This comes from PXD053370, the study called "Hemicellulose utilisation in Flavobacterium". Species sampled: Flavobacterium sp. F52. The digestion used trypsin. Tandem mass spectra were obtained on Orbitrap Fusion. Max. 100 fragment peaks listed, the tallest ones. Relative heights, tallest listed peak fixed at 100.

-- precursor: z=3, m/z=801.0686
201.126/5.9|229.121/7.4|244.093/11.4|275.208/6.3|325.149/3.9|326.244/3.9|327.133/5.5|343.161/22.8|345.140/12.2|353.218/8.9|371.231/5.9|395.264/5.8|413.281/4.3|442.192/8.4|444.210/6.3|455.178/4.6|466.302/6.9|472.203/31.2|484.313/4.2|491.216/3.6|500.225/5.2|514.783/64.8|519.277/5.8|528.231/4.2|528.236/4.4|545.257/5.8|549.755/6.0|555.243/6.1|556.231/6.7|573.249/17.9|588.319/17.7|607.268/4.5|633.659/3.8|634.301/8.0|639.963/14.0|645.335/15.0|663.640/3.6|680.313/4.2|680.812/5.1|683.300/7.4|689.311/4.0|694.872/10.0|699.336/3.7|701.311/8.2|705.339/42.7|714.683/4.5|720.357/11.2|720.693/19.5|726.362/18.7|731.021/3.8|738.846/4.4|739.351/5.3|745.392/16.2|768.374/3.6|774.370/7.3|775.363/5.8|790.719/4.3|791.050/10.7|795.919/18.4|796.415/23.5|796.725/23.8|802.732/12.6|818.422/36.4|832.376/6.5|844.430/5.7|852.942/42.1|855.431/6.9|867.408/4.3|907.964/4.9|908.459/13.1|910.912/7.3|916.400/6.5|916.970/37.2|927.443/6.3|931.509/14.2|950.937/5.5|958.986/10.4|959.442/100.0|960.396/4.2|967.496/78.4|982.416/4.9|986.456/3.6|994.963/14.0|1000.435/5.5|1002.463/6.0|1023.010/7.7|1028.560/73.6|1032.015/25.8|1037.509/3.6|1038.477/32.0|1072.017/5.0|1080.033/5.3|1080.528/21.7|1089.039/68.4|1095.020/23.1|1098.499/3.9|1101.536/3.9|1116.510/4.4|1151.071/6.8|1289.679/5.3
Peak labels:
699.336,y(6)
855.431,y(8)
1002.463,y(9)
1101.536,y(10)
738.846,y(13)^2
774.370,y(14)^2
867.408,y(16)^2
910.912,y(17)^2
959.442,y(18)^2
994.963,y(19)^2
1038.477,y(20)^2
1095.020,y(21)^2
326.244,b(3)
484.313,b(5)
201.126,y(2)-17
927.443,y(18)-64^2
950.937,y(18)-17^2
986.456,y(19)-17^2
395.264,b(4)-18
466.302,b(5)-18
739.351,y(13)^2 isotope
Assignment: VIISAPSADAPMFVM[Oxidation]GVNHETAK
Confidence in the match: 98%
Modifications: oxidation on M15
Formula: C105H169N27O33S2
Calculated monoisotopic mass: 2400.1818 Da
Mass error: +0.9 ppm
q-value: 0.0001
From protein: Glyceraldehyde-3-phosphate dehydrogenase (gapA, A0A1G5HCQ8)
Protein positions: 118-140
Precursor neutral mass: 2400.184 Da